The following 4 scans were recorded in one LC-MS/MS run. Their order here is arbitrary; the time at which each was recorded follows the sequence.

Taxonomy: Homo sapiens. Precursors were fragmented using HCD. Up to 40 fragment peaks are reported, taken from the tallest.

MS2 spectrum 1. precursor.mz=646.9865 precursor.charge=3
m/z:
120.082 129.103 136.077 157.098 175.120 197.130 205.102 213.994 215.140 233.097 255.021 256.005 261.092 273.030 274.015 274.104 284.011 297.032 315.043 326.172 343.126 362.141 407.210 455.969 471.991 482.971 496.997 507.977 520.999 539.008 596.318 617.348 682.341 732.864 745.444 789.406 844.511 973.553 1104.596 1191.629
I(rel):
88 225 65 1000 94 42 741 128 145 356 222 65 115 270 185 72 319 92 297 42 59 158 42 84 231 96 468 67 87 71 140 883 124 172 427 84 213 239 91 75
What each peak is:
175.120,y1 +R
407.210,y3 +MT
617.348,y5 +PI
745.444,y6 +K
844.511,y7 +V
973.553,y8 +E
1104.596,y9 +M
1191.629,y10 +S
596.318,y10(2+)
682.341,y12(2+) +GD
732.864,y13(2+) +T
789.406,y14(2+) +L
233.097,b2 +TM
362.141,b3 +E
205.102,a2
197.130,LT-H2O internal
215.140,LT internal
261.092,ME internal
274.104,TGD internal
Putative IDs:
  TMELTGDSMEVKPIMTR	confident, 99%
RT: 39.1 min

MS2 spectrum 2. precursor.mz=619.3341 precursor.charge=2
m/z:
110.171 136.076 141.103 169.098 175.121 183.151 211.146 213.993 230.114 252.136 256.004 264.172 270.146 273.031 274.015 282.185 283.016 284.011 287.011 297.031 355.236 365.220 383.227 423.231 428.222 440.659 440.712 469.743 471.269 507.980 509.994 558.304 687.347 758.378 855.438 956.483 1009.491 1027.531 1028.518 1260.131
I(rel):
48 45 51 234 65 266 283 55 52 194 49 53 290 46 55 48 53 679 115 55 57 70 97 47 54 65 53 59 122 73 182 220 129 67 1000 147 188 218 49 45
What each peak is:
175.121,y1 +R
471.269,y4 +PAQ
558.304,y5 +S
687.347,y6 +E
758.378,y7 +A
855.438,y8 +P
428.222,y8(2+)
956.483,y9 +T
1027.531,y10 +A
211.146,b2 +LP
282.185,b3 +A
383.227,b4 +T
469.743,y9-H2O(2+)
264.172,b3-H2O
365.220,b4-H2O
183.151,a2
355.236,a4
141.103,PA-CO internal
169.098,PA internal
252.136,PAT-H2O internal
270.146,PAT internal
Putative IDs:
  LPATPAESPAQR	confident, 99%
RT: 26.7 min

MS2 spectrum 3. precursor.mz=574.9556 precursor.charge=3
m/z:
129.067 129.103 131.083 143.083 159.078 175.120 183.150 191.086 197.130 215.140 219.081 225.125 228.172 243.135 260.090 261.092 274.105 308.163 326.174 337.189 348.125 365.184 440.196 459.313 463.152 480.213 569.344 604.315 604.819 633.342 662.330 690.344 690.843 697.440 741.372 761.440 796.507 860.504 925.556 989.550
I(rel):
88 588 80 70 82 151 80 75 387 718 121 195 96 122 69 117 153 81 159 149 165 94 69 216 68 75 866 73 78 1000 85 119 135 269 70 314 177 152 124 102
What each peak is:
175.120,y1 +R
633.342,y5
761.440,y6 +K
860.504,y7 +V
989.550,y8 +E
604.315,y10(2+) +SM
690.344,y12(2+) +GD
243.135,b2 +EL
569.344,y5-CH4SO
697.440,y6-CH4SO
796.507,y7-CH4SO
925.556,y8-CH4SO
225.125,b2-H2O
326.174,b3-H2O
215.140,a2
131.083,TG-CO internal
159.078,TG internal
191.086,SM-CO internal
219.081,SM internal
228.172,VK internal
260.090,GDS internal
261.092,ME internal
274.105,TGD internal
348.125,SME internal
463.152,DSME internal
604.819,y10(2+) isotope
690.843,y12(2+) isotope
Putative IDs:
  ELTGDSMEVKPIM(ox)TR	confident, 99%
RT: 32.9 min

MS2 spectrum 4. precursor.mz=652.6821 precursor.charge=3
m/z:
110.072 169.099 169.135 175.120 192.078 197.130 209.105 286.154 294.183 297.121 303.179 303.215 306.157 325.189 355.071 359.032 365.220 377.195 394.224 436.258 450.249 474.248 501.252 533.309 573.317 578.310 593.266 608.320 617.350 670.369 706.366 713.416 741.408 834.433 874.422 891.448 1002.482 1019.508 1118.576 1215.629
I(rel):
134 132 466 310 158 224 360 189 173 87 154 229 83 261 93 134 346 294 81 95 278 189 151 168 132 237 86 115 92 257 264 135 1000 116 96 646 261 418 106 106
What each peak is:
175.120,y1 +R
303.179,y2 +Q
450.249,y3 +F
578.310,y4 +Q
706.366,y5 +Q
834.433,y6 +Q
891.448,y7 +G
1019.508,y8 +Q
1118.576,y9 +V
1215.629,y10 +P
608.320,y10(2+)
209.105,b2 +AH
306.157,b3 +P
377.195,b4 +A
474.248,b5 +P
286.154,b6(2+) +P
670.369,b7 +V
741.408,b8 +A
874.422,y7-NH3
1002.482,y8-NH3
713.416,a8
169.099,PA internal
169.135,PV-CO internal
197.130,PV internal
294.183,PPV internal
325.189,PVQ internal
365.220,APPV internal
533.309,PAPPVA internal
110.072,Imm-H
Putative IDs:
  AHPAPPVAPVQGQQQFQR	confident, 99%
RT: 30.5 min